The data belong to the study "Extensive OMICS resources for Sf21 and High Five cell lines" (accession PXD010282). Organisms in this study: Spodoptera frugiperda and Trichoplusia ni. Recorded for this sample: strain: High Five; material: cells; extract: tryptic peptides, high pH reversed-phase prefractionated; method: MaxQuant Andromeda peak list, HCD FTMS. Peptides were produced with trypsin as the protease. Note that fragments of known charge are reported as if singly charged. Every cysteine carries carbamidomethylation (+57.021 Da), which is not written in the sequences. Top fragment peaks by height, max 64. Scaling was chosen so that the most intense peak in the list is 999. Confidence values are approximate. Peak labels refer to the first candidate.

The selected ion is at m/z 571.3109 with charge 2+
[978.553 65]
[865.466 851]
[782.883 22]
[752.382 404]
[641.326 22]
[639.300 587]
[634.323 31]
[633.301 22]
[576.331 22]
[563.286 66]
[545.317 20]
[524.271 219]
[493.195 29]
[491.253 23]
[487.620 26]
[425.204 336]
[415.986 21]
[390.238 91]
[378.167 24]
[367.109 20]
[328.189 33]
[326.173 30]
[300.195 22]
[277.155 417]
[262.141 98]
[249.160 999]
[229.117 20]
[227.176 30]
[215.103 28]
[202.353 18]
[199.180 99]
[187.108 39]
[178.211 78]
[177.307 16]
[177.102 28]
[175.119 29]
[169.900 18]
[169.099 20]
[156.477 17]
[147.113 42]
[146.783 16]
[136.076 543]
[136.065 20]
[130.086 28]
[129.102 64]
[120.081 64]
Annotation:
147.113: y1
262.141: y2
425.204: y3
524.271: y4
639.300: y5
752.382: y6
865.466: y7
978.553: y8
277.155: b2
390.238: b3
129.102: y1-H2O
130.086: y1-NH3
249.160: a2
187.108: internal N(+0.98)V-CO
199.180: internal IL-CO
215.103: internal N(+0.98)V
227.176: internal IL
229.117: internal LN(+0.98)
328.189: internal LN(+0.98)V
378.167: internal N(+0.98)VY
491.253: internal LN(+0.98)VY
493.195: internal N(+0.98)VYD
136.076: immonium Y
Rank 1: YILLN(+0.98)VYDK
ID confidence: 99%
Intensity explained: 89%; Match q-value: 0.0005; Neutral mass: 1140.607 Da; Order not shown by the fragments: none